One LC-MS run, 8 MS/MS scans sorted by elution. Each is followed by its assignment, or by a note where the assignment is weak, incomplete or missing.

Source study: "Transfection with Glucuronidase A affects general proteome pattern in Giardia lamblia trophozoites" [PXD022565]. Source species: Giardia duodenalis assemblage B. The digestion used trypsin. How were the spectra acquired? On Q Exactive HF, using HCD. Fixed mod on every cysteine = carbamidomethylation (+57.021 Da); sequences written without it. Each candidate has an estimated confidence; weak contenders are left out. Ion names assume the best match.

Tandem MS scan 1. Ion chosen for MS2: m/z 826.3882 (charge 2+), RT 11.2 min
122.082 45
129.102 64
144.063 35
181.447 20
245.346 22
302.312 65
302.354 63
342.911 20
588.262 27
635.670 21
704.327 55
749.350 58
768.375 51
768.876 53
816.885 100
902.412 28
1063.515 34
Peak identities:
816.885	parent-H2O++
749.350	y7
704.327	y14++
768.876	y15++ isotope
768.375	y15++
1063.515	y10
902.412	b9
588.262	b6
Ranking:
1. DKAGTDKADQSGSQSR via the M+1 peak	0.90
Calculated mass: 1649.7605 Da; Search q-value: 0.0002

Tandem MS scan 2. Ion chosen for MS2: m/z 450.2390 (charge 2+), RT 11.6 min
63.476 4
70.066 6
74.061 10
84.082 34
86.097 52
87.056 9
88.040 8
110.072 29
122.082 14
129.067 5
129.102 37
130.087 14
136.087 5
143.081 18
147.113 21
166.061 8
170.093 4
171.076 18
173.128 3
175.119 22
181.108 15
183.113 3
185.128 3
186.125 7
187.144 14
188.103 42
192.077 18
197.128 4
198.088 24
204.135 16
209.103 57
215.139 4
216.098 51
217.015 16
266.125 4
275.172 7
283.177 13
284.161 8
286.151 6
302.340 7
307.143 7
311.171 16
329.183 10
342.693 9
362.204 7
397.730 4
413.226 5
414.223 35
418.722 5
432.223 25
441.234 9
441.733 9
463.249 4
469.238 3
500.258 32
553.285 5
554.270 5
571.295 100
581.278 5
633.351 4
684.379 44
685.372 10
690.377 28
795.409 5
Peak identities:
209.103	b2
86.097	immonium L/I
216.098	int(SAG)
129.102	y1-H2O
414.223	y9++
84.082	immonium K-NH3
110.072	immonium H
690.377	y8
198.088	int(SAG-H2O)
147.113	y1
204.135	y2
181.108	a2
130.087	y1-NH3
329.183	int(GGLT)
74.061	immonium T
275.172	y3
362.204	y4
186.125	y2-H2O
266.125	b3
633.351	y7
463.249	y5
Ranking:
1. AHGGLTSAGK via the M+1 peak	0.90
Calculated mass: 897.4668 Da; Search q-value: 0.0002

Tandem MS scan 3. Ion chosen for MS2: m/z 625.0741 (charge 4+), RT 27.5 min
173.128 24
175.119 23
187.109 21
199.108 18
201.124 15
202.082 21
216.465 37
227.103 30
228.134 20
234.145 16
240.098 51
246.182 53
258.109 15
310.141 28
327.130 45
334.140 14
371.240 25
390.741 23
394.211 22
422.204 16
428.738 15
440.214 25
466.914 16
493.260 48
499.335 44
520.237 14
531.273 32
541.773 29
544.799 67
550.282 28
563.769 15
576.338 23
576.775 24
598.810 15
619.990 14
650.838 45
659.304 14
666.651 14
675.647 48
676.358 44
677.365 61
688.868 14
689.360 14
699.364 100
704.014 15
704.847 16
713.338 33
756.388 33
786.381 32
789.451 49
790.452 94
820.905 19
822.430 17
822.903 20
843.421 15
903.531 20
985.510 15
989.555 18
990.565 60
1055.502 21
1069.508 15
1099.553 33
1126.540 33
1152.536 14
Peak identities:
699.364	y13++
544.799	y10++
246.182	y2
493.260	b8++
675.647	b18+++
650.838	y12++
499.335	b4
1099.553	b9
756.388	y14++
713.338	b19+++
541.773	b9-NH3++
550.282	b9++
310.141	int(PPD)
371.240	b3
820.905	y15++
704.847	b12++
428.738	b7++
1069.508	b19++
598.810	b10++
985.510	b8
666.651	y18+++
Ranking:
1. RTLKPEMENPPDAGRGDCIIVK via the M+1 peak	0.90
Calculated mass: 2495.2625 Da; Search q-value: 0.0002

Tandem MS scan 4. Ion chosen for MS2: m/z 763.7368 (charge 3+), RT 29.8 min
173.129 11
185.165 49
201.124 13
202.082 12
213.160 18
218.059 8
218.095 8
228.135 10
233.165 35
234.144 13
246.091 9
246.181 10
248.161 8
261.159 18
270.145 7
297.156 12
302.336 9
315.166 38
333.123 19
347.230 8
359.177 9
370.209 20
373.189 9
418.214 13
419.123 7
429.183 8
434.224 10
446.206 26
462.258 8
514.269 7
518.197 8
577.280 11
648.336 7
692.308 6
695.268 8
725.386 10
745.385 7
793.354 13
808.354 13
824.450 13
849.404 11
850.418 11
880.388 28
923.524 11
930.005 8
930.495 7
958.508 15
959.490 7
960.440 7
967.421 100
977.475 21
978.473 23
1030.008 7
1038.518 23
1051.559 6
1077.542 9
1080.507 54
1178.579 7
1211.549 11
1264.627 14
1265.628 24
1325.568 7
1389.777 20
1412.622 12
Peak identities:
185.165	a2
315.166	int(KGE)
1038.518	y18++
978.473	b9-H2O
1389.777	y12
370.209	int(QIQ)
213.160	b2
958.508	y17++
824.450	y7
297.156	int(KGE-H2O)
923.524	y8
725.386	y6
434.224	y4
373.189	b3
248.161	y2
930.005	y16++
462.258	y8++
1030.008	y18-NH3++
1051.559	y9
Ranking:
1. VICGPDEKPQIQVVYKGETK via the M+1 peak	0.99
Calculated mass: 2287.1882 Da; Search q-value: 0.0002

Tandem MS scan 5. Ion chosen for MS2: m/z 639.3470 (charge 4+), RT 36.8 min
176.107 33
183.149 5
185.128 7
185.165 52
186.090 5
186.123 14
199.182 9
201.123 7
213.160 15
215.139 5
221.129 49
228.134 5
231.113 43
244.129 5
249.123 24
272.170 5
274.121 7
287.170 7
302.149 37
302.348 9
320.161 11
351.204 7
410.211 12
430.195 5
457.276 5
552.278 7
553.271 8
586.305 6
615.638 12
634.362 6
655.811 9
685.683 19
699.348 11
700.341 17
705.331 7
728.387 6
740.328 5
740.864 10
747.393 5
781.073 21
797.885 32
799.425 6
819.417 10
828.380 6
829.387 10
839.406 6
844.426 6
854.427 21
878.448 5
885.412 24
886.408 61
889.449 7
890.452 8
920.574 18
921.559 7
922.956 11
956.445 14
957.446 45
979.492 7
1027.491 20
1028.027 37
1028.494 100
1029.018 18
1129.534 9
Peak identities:
185.165	a2
1028.027	y17++
797.885	y13++
781.073	y20+++
854.427	y14++
685.683	y17+++
213.160	b2
615.638	y15+++
410.211	y6++
922.956	y15++
819.417	y6
740.864	y12++
655.811	y10++
979.492	y16++
287.170	int(TGK)
728.387	y18+++
747.393	y19+++
Ranking:
1. LVTGKPIHINAVVYNDMEEVRR via the M+1 peak	0.99
Calculated mass: 2552.3533 Da; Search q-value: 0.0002

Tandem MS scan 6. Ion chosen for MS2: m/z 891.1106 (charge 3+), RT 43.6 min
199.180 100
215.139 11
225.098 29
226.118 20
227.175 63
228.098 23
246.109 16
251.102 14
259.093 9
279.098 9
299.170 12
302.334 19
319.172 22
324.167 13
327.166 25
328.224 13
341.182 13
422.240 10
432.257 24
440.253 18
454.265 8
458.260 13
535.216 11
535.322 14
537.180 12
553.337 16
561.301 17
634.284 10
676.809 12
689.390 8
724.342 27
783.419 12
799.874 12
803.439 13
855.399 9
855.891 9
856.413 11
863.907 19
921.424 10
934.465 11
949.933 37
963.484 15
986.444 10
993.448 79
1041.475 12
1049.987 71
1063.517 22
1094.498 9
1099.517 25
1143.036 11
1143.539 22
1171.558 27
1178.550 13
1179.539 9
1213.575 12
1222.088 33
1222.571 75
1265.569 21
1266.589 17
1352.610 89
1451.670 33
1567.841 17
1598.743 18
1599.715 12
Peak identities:
199.180	a2
1352.610	y12
993.448	y18++
1049.987	y19++
227.175	b2
949.933	y17++
1451.670	y13
1222.088	y23++
1171.558	y22++
1099.517	y20++
432.257	y4
228.098	int(TGS-H2O)
319.172	y3
1063.517	y9
1143.539	y21++ isotope
1265.569	y11
863.907	y15++
1598.743	y14
561.301	y5
246.109	int(TGS)
553.337	b6-H2O
328.224	b3
803.439	y7
1178.550	y10
676.809	y12++
799.874	y14++
1041.475	y19-NH3++
1213.575	y23-NH3++
934.465	y8
1143.036	y21++
215.139	int(LT)
921.424	y16++
855.399	y15-NH3++
454.265	b5-H2O
689.390	y6
Ranking:
1. LLTGSVLSGDQFVSSDEMNKELGSR via the M+2 peak	0.99
Calculated mass: 2668.3014 Da; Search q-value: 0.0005

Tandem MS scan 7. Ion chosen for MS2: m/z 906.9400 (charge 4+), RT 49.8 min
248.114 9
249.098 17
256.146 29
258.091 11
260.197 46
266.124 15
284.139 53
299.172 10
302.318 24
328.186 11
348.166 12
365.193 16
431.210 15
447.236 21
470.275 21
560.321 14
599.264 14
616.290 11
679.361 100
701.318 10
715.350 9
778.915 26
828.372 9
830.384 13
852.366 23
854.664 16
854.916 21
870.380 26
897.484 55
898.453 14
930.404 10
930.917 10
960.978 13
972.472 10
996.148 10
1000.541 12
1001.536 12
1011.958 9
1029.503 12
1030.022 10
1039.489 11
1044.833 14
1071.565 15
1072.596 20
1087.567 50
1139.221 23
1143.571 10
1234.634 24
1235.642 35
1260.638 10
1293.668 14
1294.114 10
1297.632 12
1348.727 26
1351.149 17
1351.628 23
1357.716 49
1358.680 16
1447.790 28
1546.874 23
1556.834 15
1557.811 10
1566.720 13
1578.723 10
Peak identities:
1087.567	y10
260.197	y2
778.915	y14++
1139.221	y29+++
854.916	y29++++ isotope
1351.149	y23++
854.664	y29++++
1556.834	y14
1044.833	y27+++
960.978	y17++
1566.720	b13
1029.503	y18++
1143.571	y20++
Ranking:
1. AHPWFANVDWNDLHSYNPPFKPNVSSEVDLK via the M+1 peak	0.80

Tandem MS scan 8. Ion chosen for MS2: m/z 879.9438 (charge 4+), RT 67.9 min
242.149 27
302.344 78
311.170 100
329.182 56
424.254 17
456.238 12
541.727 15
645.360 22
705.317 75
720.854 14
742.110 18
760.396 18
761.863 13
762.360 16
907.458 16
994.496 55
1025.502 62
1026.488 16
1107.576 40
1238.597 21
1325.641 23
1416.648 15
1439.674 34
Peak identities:
311.170	b4-H2O
1025.502	y27+++
329.182	b4
994.496	y9
1107.576	y10
1439.674	y13
242.149	b3
1325.641	y12
645.360	y6
1238.597	y11
760.396	y7
424.254	b5-H2O
907.458	y8
762.360	b14++
Ranking:
1. GAISLPYDGRYSQDLVDLINSMLSFDSSARPK via the M+1 peak	0.90
Calculated mass: 3514.7402 Da; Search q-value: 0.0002